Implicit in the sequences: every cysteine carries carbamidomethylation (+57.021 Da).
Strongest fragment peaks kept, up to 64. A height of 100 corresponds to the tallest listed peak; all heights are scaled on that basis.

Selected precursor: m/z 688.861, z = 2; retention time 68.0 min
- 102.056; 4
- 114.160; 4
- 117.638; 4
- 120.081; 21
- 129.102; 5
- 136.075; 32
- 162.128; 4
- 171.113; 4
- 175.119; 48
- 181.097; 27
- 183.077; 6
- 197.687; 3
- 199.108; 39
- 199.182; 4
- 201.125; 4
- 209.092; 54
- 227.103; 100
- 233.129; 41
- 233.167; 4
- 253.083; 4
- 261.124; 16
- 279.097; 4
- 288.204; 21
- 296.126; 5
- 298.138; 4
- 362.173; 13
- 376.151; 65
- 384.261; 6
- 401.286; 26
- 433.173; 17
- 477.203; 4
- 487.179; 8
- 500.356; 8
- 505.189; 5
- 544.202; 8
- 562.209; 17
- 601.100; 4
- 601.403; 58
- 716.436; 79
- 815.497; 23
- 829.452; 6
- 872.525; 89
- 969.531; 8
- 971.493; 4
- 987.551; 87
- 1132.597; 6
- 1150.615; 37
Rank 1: [Formyl]-TPYDGVDTVLIR
Est. probability: 80%
Other contenders: none in contention
Precursor neutral mass: 1375.707 Da
Annotation:
| m/z | ion |
|---|---|
| 175.119 | y1 +R |
| 288.204 | y2 +I |
| 401.286 | y3 +L |
| 500.356 | y4 +V |
| 601.403 | y5 +T |
| 716.436 | y6 +D |
| 815.497 | y7 +V |
| 872.525 | y8 +G |
| 987.551 | y9 +D |
| 1150.615 | y10 +Y |
| 227.103 | b2 +[Formyl]-TP |
| 505.189 | b4 +YD |
| 562.209 | b5 +G |
| 384.261 | y3-NH3 |
| 969.531 | y9-H2O |
| 1132.597 | y10-H2O |
| 209.092 | b2-H2O |
| 487.179 | b4-H2O |
| 544.202 | b5-H2O |
| 102.056 | a1 |
| 199.108 | a2 |
| 362.173 | a3 |
| 477.203 | a4 |
| 201.125 | internal TV |
| 233.129 | internal PY-CO |
| 261.124 | internal PY |
| 279.097 | internal YD |
| 376.151 | internal PYD |
| 433.173 | internal PYDG |
| 136.075 | immonium Y |

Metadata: Source species: Sordaria macrospora. Conditions of this sample: genotype: wild type; medium: SWG medium. Proteins were digested with trypsin. For these measurements the instrument was Q Exactive HF and fragmentation was done by HCD.